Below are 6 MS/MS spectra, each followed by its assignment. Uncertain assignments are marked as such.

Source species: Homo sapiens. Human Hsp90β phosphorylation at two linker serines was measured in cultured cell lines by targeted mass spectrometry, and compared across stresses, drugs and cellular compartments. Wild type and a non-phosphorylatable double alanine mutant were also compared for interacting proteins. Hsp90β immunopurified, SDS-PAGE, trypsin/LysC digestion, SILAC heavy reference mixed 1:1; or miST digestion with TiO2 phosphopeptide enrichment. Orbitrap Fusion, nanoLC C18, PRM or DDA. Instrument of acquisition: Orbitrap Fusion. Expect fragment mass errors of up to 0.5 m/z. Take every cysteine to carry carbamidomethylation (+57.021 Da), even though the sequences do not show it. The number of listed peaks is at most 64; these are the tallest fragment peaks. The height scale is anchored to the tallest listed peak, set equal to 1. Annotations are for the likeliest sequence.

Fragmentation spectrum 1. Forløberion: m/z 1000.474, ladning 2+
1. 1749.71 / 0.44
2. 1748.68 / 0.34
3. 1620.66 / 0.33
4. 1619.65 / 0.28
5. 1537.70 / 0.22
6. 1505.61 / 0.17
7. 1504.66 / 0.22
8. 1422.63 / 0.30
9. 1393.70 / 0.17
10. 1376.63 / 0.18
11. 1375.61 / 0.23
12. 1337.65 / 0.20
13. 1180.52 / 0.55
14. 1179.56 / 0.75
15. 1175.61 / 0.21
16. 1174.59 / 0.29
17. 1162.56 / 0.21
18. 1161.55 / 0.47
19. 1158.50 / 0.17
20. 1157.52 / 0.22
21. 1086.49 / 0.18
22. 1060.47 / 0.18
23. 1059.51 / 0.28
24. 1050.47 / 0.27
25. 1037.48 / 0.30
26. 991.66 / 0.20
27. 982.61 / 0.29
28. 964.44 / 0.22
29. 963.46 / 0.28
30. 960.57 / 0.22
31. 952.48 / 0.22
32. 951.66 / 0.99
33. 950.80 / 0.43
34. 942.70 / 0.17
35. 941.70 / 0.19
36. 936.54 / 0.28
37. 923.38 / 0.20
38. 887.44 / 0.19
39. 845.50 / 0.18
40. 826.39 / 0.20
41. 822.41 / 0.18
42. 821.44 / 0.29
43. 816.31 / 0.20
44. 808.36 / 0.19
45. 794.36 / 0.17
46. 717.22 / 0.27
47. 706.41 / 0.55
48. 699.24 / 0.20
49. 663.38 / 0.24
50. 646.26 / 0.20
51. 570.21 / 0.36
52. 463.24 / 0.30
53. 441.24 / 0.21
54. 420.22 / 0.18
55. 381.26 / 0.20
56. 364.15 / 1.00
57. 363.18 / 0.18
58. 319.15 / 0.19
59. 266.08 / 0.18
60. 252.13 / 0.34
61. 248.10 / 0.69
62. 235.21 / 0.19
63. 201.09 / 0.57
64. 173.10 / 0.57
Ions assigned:
* 252.13 = y_2 +K[+8.0142]P
* 381.26 = y_3 +E
* 821.44 = y_7
* 1037.48 = y_9 +SE
* 1174.59 = y_10 +H
* 1337.65 = y_11 +Y
* 1537.70 = y_13 +AE
* 201.09 = b_2 +SL
* 364.15 = b_3 +Y
* 463.24 = b_4 +V
* 663.38 = b_6 +AE
* 826.39 = b_7 +Y
* 963.46 = b_8 +H
* 1050.47 = b_9 +S
* 1179.56 = b_10 +E
* 1375.61 = b_12 +PV
* 1504.66 = b_13 +E
* 1619.65 = b_14 +D
* 1748.68 = b_15 +E
* 235.21 = y_2-NH3
* 363.18 = y_3-H2O
* 1157.52 = y_10-NH3
* 646.26 = b_6-NH3
* 808.36 = b_7-H2O
* 1161.55 = b_10-H2O
* 173.10 = a_2
* 991.66 = precursor-H2O++
* 822.41 = y_7 isotope
* 1158.50 = y_10-NH3 isotope
* 1162.56 = b_10-H2O isotope
* 1175.61 = y_10 isotope
* 1180.52 = b_10 isotope
* 1376.63 = b_12 isotope
* 1505.61 = b_13 isotope
* 1620.66 = b_14 isotope
* 1749.71 = b_15 isotope
Call: SLYVAEYHSEPVEDEK[+8.0142]P
Match confidence: confident
Modified residues: a heavy SILAC label on K16; Matched intensity: 59%; Protein: Probable ATP-dependent RNA helicase DDX6 (DDX6, P26196)

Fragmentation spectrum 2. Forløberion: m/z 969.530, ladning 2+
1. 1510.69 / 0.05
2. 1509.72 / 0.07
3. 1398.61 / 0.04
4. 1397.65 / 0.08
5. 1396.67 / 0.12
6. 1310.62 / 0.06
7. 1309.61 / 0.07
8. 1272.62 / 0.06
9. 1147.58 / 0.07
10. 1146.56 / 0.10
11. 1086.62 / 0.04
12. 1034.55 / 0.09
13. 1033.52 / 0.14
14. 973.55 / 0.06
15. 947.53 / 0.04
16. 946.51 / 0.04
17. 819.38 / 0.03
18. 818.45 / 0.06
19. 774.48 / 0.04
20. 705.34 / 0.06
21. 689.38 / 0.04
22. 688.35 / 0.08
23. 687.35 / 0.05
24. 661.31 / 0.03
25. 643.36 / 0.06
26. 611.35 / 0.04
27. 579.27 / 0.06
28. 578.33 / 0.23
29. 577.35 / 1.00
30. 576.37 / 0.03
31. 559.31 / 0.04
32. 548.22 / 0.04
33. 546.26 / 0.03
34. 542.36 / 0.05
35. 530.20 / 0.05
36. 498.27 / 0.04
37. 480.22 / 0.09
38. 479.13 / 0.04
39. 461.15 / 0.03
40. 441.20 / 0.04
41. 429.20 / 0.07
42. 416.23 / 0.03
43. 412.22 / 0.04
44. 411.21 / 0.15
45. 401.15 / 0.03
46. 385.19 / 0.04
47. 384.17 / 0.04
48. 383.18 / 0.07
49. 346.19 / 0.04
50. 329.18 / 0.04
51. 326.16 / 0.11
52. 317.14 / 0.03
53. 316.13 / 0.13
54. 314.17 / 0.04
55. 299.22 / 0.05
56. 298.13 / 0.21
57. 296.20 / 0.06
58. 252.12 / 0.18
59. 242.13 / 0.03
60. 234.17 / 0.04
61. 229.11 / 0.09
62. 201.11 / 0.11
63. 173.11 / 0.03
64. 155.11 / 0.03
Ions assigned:
* 155.11 = y_1 +K[+8.0142]
* 252.12 = y_2 +P
* 383.18 = y_3 +M
* 480.22 = y_4 +P
* 577.35 = y_5 +P
* 705.34 = y_6 +Q
* 818.45 = y_7 +L
* 946.51 = y_8 +Q
* 1033.52 = y_9 +S
* 1146.56 = y_10 +L
* 1309.61 = y_11 +Y
* 1396.67 = y_12 +S
* 1509.72 = y_13 +L
* 229.11 = b_2 +DL
* 316.13 = b_3 +S
* 429.20 = b_4 +I
* 542.36 = b_5 +L
* 234.17 = y_2-H2O
* 559.31 = y_5-H2O
* 687.35 = y_6-H2O
* 688.35 = y_6-NH3
* 298.13 = b_3-H2O
* 411.21 = b_4-H2O
* 611.35 = b_6-H2O
* 774.48 = b_7-H2O
* 201.11 = a_2
* 401.15 = a_4
* 578.33 = y_5 isotope
* 689.38 = y_6-NH3 isotope
* 819.38 = y_7 isotope
* 1034.55 = y_9 isotope
* 1147.58 = y_10 isotope
* 1310.62 = y_11 isotope
* 1397.65 = y_12 isotope
* 1510.69 = y_13 isotope
Call: DLSILSYLSQLQPPMPK[+8.0142]
Match confidence: confident
Modified residues: a heavy SILAC label on K17; Matched intensity: 75%; Protein: Polynucleotide 5'-hydroxyl-kinase NOL9 (NOL9, Q5SY16)

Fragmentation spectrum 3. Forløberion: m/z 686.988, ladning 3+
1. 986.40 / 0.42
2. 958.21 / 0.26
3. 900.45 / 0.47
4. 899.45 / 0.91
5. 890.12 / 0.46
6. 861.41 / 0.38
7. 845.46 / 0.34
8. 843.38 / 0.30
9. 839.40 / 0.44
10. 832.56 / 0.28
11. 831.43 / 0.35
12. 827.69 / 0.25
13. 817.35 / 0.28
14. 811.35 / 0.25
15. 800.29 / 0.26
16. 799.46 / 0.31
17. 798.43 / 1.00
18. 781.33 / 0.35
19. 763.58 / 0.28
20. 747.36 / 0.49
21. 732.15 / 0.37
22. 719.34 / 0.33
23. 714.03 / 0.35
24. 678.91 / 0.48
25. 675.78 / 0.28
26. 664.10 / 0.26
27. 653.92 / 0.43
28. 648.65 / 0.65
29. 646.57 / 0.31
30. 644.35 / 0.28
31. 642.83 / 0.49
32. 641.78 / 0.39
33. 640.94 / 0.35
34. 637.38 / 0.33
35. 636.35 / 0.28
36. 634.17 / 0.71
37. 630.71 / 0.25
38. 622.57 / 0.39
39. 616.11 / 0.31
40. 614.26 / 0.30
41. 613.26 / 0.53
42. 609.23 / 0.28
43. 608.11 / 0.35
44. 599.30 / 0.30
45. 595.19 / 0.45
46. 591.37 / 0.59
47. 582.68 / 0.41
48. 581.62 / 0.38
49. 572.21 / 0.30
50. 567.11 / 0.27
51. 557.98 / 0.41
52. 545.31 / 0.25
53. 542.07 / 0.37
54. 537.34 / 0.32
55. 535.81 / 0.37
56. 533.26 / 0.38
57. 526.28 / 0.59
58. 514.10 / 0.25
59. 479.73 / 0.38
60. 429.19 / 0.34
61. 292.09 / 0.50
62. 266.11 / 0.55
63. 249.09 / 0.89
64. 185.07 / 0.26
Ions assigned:
* 292.09 = y_2 +HK[+8.0142]
* 429.19 = y_3 +H
* 526.28 = y_4 +P
* 613.26 = y_5 +S
* 798.43 = y_7 +GQ
* 899.45 = y_8 +T
* 986.40 = y_9 +S
* 664.10 = y_12++ +LNN
* 266.11 = b_2 +VR[+10.0083]
* 732.15 = b_6
* 537.34 = b_9++ +LNN
* 747.36 = b_7-H3PO4
* 861.41 = b_8-H3PO4
* 817.35 = a_7
* 572.21 = b_10-NH3++ or b_10-H2O++
* 799.46 = y_7 isotope
* 900.45 = y_8 isotope
Call: VR[+10.0083]PS[+79.9663]SDLNNSTGQSPHHK[+8.0142]
Match confidence: possible
Also possible: VR[+10.0083]PSS[+79.9663]DLNNSTGQSPHHK[+8.0142] - possible
Protein: MAP/microtubule affinity-regulating kinase 3 (MARK3, P27448)

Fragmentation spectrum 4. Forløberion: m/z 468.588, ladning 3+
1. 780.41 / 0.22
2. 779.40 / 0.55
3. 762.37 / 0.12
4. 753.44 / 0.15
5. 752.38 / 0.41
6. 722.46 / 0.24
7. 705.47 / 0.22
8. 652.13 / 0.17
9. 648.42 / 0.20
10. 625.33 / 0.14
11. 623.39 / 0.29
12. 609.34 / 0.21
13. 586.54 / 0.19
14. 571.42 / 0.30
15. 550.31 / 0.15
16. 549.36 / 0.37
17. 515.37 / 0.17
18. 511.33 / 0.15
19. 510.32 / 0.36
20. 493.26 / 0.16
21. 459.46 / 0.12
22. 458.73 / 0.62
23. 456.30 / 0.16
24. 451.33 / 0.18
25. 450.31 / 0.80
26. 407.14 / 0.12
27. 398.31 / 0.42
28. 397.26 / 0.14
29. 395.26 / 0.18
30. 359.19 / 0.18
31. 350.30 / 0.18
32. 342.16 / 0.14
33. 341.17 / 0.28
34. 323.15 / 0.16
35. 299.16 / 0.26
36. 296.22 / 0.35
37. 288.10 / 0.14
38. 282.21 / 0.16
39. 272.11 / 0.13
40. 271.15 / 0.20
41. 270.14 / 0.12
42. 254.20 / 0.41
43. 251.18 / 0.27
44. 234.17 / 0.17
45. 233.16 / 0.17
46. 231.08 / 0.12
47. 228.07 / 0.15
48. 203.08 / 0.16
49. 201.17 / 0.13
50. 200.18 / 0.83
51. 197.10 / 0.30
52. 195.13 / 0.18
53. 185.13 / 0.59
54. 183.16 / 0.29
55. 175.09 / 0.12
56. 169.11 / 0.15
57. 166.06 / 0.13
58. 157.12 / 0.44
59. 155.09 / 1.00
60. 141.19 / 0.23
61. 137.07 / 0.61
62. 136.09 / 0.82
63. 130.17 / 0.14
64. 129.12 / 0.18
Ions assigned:
* 155.09 = y_1 +K[+8.0142]
* 254.20 = y_2 +V
* 510.32 = y_4 +QQ
* 722.46 = y_6 +PD
* 458.73 = y_8++ +HG
* 515.37 = y_9++ +L
* 228.07 = b_2 +NI
* 493.26 = y_4-NH3
* 200.18 = a_2
* 625.33 = y_5 or b_5
* 762.37 = y_7-NH3 or b_7-NH3
* 779.40 = y_7 or b_7
* 511.33 = y_4 isotope
Call: NIFLHGPDQQVK[+8.0142]
Match confidence: confident
Modified residues: a heavy SILAC label on K12; Matched intensity: 28%; Protein: Eukaryotic translation initiation factor 2-alpha kinase 1 (EIF2AK1, Q9BQI3)

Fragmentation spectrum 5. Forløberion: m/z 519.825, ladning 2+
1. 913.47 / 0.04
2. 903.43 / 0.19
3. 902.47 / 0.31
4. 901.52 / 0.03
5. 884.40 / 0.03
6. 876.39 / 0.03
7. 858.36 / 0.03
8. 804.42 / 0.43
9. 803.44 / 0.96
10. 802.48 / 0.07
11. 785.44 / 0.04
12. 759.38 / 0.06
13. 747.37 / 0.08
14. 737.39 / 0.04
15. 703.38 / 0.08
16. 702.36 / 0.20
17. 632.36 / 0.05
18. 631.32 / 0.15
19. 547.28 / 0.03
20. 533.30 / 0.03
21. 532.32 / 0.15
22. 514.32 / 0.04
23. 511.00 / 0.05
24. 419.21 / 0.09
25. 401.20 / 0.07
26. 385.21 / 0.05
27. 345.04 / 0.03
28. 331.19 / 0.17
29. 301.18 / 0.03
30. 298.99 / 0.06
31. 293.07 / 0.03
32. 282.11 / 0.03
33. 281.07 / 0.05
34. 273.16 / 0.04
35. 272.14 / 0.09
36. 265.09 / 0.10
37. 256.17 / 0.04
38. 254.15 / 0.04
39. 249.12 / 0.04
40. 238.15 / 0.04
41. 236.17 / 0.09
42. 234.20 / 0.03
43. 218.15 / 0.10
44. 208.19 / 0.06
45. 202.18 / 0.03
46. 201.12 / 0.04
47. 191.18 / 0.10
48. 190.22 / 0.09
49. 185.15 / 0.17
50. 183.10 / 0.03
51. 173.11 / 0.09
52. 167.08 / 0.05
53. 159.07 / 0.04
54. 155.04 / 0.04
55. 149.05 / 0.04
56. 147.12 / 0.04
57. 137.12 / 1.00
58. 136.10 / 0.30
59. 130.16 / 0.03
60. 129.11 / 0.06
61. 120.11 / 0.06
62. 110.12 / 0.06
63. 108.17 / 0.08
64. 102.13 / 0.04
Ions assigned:
* 185.15 = y_1 +R[+10.0083]
* 256.17 = y_2 +A
* 419.21 = y_3 +Y
* 532.32 = y_4 +I
* 631.32 = y_5 +V
* 702.36 = y_6 +A
* 803.44 = y_7 +T
* 902.47 = y_8 +V
* 236.17 = b_2 +K[+8.0142]V
* 167.08 = y_1-H2O
* 238.15 = y_2-H2O
* 401.20 = y_3-H2O
* 514.32 = y_4-H2O
* 785.44 = y_7-H2O
* 218.15 = b_2-H2O
* 208.19 = a_2
* 136.10 = imm(Y)
* 533.30 = y_4 isotope
* 632.36 = y_5 isotope
* 703.38 = y_6 isotope
* 804.42 = y_7 isotope
* 903.43 = y_8 isotope
Call: K[+8.0142]VTAVIYAR[+10.0083]
Match confidence: confident
Modified residues: a heavy SILAC label on K1 and a heavy SILAC label on R9; Matched intensity: 54%; Protein: Ligand-dependent nuclear receptor-interacting factor 1 (LRIF1, Q5T3J3)

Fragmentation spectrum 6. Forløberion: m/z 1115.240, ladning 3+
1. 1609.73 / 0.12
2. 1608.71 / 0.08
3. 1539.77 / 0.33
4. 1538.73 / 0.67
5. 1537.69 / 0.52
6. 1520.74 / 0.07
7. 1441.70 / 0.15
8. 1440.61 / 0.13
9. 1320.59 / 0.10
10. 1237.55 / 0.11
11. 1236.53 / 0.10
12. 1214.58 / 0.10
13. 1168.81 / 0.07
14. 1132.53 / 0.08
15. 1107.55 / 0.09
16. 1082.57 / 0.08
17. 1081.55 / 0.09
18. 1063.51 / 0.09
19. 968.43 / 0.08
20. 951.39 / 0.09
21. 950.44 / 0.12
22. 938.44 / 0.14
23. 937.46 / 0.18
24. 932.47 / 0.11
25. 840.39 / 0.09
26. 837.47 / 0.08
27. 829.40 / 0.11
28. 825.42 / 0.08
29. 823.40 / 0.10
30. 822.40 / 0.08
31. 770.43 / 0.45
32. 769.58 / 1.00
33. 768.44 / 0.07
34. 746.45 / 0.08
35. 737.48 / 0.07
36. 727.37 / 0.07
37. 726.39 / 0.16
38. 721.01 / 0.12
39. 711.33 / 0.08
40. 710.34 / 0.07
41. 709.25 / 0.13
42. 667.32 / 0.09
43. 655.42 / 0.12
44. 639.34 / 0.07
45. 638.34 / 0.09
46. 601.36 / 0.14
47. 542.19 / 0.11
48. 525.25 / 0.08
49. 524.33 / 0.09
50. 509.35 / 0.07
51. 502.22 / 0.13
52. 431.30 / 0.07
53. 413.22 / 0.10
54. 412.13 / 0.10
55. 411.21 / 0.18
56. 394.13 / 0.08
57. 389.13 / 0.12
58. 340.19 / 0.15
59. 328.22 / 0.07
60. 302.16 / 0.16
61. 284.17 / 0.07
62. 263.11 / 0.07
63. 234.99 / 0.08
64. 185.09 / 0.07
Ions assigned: -
Call: unknown